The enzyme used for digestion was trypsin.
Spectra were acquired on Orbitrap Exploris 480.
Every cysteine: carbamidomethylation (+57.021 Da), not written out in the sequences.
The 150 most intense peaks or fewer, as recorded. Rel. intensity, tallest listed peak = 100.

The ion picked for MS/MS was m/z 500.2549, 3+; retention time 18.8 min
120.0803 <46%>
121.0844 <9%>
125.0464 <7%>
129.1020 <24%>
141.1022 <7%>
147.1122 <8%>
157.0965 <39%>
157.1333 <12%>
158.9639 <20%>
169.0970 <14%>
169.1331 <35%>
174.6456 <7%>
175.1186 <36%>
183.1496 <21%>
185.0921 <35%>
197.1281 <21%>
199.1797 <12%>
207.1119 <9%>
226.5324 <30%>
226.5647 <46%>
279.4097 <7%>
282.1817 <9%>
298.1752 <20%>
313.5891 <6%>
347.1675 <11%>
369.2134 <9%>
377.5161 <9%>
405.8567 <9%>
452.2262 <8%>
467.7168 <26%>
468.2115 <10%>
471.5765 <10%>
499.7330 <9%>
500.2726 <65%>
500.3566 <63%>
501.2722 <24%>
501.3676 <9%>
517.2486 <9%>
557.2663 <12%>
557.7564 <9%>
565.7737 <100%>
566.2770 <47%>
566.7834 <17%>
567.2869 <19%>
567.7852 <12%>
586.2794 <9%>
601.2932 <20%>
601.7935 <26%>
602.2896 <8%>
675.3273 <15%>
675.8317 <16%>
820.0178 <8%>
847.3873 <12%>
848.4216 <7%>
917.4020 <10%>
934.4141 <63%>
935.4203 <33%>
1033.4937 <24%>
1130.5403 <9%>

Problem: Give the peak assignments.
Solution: y10^2 565.77, y8 934.41, y10^2 13C 566.28, a2 157.10, y1 175.12, internal PV-CO 169.13, b2 185.09, y8 13C 935.42, y8^2 467.72, y11^2 13C 601.79, y9 1033.49, internal PV 197.13, y11^2 601.29, b3 298.18, y10^2 13C3 567.29, y10^2 13C2 566.78, internal AP 169.10, y7 847.39, y10-NH3^2 557.27, y3 347.17, y8-NH3 917.40, y10 1130.54, internal PLA 282.18, y9^2 517.25, b4 369.21, y11^2 13C2 602.29, internal AP-CO 141.10

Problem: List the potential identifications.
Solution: SPLAPVSNEEKGDR
Est. probability: 0.99

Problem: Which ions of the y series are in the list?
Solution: y1, y3, y7, y8, y9, y10 and y11.

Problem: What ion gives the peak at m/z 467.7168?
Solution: The peak at m/z 467.7168 belongs to y8^2, i.e. the last 8 residues (SNEEKGDR), charge 2+.

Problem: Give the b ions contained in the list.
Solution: b2, b3 and b4.

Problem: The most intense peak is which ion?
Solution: At m/z 565.7737 the ion is y10^2, which denotes the last 10 residues (PVSNEEKGDR), charge 2+.